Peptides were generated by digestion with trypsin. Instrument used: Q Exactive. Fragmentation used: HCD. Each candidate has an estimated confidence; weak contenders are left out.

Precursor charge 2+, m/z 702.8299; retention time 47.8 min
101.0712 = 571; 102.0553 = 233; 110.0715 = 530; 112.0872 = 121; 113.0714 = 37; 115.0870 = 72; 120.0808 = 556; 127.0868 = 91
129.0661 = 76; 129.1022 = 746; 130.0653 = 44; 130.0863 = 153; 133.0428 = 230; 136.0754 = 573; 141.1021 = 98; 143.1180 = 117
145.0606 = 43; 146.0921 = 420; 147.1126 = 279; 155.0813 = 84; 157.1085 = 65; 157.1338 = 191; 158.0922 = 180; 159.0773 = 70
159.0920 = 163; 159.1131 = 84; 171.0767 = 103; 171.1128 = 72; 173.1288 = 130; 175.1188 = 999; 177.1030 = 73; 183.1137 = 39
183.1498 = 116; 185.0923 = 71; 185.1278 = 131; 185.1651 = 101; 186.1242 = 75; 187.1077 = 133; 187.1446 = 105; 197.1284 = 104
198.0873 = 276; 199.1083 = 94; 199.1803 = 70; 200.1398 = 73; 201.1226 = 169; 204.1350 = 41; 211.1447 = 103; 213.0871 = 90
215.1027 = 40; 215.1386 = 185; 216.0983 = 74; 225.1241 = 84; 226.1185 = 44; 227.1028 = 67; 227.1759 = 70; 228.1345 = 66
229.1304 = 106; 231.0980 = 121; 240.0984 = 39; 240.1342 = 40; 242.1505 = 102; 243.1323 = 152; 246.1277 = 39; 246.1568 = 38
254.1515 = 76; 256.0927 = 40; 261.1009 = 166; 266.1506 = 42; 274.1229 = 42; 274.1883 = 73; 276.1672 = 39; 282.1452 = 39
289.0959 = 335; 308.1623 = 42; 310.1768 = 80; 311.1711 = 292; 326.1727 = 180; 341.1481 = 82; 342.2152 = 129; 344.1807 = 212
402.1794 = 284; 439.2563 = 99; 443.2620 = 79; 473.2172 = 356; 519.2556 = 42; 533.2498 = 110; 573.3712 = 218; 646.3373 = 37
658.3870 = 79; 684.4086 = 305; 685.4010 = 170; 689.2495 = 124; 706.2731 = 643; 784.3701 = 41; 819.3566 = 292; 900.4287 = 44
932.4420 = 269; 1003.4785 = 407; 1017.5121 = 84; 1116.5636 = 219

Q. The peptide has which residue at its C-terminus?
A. That is arginine (R).

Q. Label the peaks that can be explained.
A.
y1 175.1188
y5 706.2731
y6 819.3566
y7 932.4420
y8 1003.4785
y9 1116.5636
b1 129.0661
b2 289.0959
b3 402.1794
b4 473.2172
y1-H2O 157.1085
y1-NH3 158.0922
y5-NH3 689.2495
a1 101.0712
a2 261.1009
immonium R-NH3 112.0872
immonium C(cam) 133.0428

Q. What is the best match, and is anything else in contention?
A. (cam)-AC(cam)LALLPC(cam)C(cam)NR, fairly high

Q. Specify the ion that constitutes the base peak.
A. m/z: 175.1188 | Ion: y1 | Description: the last residue (R), charge 1+

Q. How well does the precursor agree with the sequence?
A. Calculated m/z 702.8309 implies an error of -1.4 ppm.